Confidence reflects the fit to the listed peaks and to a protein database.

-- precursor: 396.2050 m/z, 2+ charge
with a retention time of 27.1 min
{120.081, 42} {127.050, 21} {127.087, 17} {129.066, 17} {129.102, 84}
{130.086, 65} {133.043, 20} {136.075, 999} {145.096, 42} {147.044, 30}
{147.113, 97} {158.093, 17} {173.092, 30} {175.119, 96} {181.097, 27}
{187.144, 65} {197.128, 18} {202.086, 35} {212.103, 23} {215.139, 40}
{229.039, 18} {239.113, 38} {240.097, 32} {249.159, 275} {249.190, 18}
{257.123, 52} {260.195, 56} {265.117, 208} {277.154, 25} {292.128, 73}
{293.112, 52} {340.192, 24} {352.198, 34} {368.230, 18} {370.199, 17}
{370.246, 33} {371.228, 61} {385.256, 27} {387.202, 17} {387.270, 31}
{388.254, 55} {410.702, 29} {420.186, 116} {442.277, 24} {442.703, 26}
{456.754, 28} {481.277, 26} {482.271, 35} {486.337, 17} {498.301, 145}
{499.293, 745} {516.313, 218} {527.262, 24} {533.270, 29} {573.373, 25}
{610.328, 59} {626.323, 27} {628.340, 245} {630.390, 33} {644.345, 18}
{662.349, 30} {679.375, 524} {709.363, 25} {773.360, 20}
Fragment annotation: 175.119 -> y1; 385.256 -> y3; 442.277 -> y4; 499.293 -> y5; 628.340 -> y6; 293.112 -> b2; 158.093 -> y1-NH3; 368.230 -> y3-NH3; 482.271 -> y5-NH3; 610.328 -> y6-H2O; 265.117 -> a2; 387.202 -> precursor-H2O++; 212.103 -> internal GGP; 136.075 -> imm. Y
Leading candidate: YEGGPLR
Match confidence: 99%
Lower-ranked matches: -
Modified residues: none
Monoisotopic mass: 790.3974 Da
Explained intensity: 47%
Bond coverage: 5 of 6
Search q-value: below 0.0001
Species: Homo sapiens
Observed mass: 790.395 Da
Likely co-fragmented peptide: LYGAQIK, 2+, precursor 396.73. Ions: 147.113 -> y1; 260.195 -> y2; 277.154 -> b2; 388.254 -> y3; 516.313 -> y5; 533.270 -> b5; 679.375 -> y6

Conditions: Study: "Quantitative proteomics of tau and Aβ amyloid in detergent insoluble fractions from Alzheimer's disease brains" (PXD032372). The origin of the sample is Homo sapiens. Sample conditions: material: frontal cortex; clinical group: Alzheimer's disease. Protease used: trypsin. The instrument in this experiment was Orbitrap Eclipse; ions were fragmented by HCD.